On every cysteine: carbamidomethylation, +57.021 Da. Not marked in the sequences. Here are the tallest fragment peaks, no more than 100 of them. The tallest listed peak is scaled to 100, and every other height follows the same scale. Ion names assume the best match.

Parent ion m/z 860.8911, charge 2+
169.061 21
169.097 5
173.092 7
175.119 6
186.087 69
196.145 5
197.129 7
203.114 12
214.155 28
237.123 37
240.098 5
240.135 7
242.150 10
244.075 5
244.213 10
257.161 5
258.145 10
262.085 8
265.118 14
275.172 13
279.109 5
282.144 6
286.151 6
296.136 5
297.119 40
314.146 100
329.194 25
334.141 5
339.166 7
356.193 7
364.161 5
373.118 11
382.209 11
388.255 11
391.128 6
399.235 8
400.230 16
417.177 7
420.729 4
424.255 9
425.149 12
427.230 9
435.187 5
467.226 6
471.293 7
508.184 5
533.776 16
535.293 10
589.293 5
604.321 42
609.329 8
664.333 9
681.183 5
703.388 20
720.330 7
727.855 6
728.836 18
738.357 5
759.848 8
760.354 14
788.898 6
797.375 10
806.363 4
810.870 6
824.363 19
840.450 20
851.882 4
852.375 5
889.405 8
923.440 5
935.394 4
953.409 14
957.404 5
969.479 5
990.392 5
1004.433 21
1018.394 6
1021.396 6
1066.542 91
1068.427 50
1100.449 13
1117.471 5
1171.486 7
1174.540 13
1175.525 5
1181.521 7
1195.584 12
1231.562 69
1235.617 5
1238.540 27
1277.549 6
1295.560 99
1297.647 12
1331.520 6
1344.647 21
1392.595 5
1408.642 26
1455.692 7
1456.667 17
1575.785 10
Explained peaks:
175.119 → y1
329.194 → y3
400.230 → y4
604.321 → y6
703.388 → y7
840.450 → y8
420.729 → y8^2
1066.542 → y10
533.776 → y10^2
1195.584 → y11
1456.667 → y13
728.836 → y13^2
265.118 → b2
425.149 → b3
1018.394 → b8
1117.471 → b9
1392.595 → b12
589.293 → y11-18^2
720.330 → y13-17^2
508.184 → b4-18
237.123 → a2
851.882 → p-18^2
852.375 → p-17^2
364.161 → internal-PEH
373.118 → internal-CTE-18
391.128 → internal-CTE
Peptide call: TYCTEPEHVGFAPGR
Certainty: high, 99%
Error: +0.1 ppm
Backbone bonds with an ion: 10 of 14
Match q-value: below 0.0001
Protein's organism: Entamoeba histolytica
Observed mass: 1719.768 Da

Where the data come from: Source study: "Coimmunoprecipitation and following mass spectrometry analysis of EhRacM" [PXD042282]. The sample was taken from Entamoeba histolytica HM-1:IMSS. The peptides come from proteins digested with trypsin. The spectra were recorded on Orbitrap Fusion Lumos.